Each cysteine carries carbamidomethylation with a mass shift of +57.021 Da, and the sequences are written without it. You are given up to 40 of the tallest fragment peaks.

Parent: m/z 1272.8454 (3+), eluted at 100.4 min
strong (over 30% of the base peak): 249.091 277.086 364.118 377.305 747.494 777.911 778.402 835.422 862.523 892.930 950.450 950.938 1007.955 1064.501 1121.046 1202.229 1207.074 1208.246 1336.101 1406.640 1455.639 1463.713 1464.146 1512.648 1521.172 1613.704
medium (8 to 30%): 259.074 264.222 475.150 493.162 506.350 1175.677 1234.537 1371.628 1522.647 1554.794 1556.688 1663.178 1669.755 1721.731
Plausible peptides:
  M[Oxidation]ESEGGADDS[Phospho]AEEGDLLDDDDNEDR[Label:13C(6)]GDDQLELIK[Label:2H(4)] - 99%
Formula: C140[13C]6H225[2H]4N40O75PS
Theoretical neutral mass: 3815.5246 Da
Share of listed intensity explained: 70%
Taxon: Homo sapiens
Residues the ladder does not order: M1-E2, G5-D8, D9-S10, G14-D15, N22-D27, Q29-L30, I33-K34
Fragment matches:
264.222 → y2
377.305 → y3
506.350 → y4
747.494 → y6
862.523 → y7
1554.794 → y13
777.911 → y13^2
835.422 → y14^2
892.930 → y15^2
950.450 → y16^2
1007.955 → y17^2
1064.501 → y18^2
1121.046 → y19^2
1207.074 → y21^2
1336.101 → y23^2
1371.628 → y24^2
1512.648 → y26^2
277.086 → b2
364.118 → b3
493.162 → b4
1521.172 → y27-H3PO4^2
1556.688 → y28-H3PO4^2
1613.704 → y30-H3PO4^2
1721.731 → y32-H3PO4^2
259.074 → b2-H2O
475.150 → b4-H2O
249.091 → a2

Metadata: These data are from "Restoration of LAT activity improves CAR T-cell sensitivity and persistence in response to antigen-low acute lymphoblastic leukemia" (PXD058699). The sample originates from Homo sapiens. The sample: strain: Jurkat (CD22BBz CAR clone) co-incubated with NALM6; material: cells; time: 15 min co-incubation; extract: phosphopeptides (TiO2 and Fe-NTA enrichment); fraction: high pH fraction 5. Proteolytic enzyme: trypsin. Acquisition: HCD on Q Exactive HF-X.